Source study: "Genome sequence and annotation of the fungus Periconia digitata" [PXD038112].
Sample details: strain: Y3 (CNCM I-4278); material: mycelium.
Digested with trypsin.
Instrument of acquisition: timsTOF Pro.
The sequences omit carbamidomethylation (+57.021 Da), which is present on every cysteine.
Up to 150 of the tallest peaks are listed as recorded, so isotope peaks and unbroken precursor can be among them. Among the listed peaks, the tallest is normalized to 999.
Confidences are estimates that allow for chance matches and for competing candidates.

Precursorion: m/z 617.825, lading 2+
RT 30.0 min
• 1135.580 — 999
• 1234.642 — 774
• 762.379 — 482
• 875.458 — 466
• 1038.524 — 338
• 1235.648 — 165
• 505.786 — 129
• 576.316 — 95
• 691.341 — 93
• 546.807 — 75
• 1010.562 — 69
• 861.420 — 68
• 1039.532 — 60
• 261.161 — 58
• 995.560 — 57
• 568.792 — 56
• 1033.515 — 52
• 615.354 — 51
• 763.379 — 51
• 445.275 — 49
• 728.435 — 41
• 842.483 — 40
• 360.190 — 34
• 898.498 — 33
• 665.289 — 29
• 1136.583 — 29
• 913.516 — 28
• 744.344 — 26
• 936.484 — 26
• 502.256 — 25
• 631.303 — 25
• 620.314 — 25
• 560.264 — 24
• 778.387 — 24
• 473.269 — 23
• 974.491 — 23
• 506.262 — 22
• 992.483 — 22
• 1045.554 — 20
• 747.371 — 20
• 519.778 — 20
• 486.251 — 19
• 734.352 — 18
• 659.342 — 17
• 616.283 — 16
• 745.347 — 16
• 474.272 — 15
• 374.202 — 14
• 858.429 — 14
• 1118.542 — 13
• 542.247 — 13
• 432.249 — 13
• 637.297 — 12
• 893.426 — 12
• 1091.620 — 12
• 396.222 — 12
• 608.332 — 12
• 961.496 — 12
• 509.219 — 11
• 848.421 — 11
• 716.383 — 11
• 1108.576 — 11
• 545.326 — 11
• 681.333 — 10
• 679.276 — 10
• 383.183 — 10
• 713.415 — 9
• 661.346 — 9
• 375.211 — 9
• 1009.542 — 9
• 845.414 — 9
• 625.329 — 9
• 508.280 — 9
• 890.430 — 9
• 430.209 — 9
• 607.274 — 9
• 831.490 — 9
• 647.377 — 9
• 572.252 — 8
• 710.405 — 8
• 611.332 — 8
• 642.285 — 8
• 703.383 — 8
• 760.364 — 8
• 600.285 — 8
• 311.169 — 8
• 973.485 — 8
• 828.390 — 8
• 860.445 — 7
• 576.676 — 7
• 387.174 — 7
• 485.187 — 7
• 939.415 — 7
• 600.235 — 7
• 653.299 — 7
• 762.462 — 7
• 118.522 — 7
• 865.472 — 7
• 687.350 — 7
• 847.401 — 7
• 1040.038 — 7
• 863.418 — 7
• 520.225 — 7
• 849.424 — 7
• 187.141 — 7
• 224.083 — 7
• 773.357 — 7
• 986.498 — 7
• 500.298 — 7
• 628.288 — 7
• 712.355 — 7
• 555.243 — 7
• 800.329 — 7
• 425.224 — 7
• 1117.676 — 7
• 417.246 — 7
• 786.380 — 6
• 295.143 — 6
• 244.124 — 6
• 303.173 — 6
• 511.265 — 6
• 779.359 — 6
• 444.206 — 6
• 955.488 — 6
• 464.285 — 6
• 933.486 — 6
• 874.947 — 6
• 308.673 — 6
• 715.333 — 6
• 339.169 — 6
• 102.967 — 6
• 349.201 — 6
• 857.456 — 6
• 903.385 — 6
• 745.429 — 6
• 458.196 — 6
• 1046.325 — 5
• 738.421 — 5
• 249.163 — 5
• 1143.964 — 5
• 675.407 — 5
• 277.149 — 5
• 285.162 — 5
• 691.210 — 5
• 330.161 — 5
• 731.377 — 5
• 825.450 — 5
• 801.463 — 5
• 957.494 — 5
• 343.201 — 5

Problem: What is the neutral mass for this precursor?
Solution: Taking the proton mass 1.00728 off the m/z and then multiplying by 2 gives 1233.635 Da.

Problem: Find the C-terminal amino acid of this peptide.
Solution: The residue is lysine (K).

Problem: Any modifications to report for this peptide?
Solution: Negative.

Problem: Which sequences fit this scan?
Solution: VPYIADAMLNK
Estimated confidence: very high, 98%

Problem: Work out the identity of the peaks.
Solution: 244.12: y2-NH3, 360.19: b3, 430.21: internal AMLN, 473.27: b4, 474.27: b4 isotope, 519.78: y9^2+, 576.32: y5, 631.30: internal PYIADA, 659.34: b6, 691.34: y6, 712.36: b7-H2O, 762.38: y7, 763.38: y7 isotope, 857.46: y8-H2O, 858.43: y8-NH3, 861.42: b8, 875.46: y8, 974.49: b9, 1038.52: y9, 1039.53: y9 isotope, 1118.54: y10-NH3, 1135.58: y10, 1136.58: y10 isotope, 1234.64: parent, 1235.65: parent isotope

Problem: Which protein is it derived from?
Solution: Carboxypeptidase (PDIGIT_LOCUS6610, A0A9W4UCM6), residues 219 to 229.

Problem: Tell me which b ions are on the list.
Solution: b3, b4, b6, b8 and b9.

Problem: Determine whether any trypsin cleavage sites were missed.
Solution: Missed cleavages: none.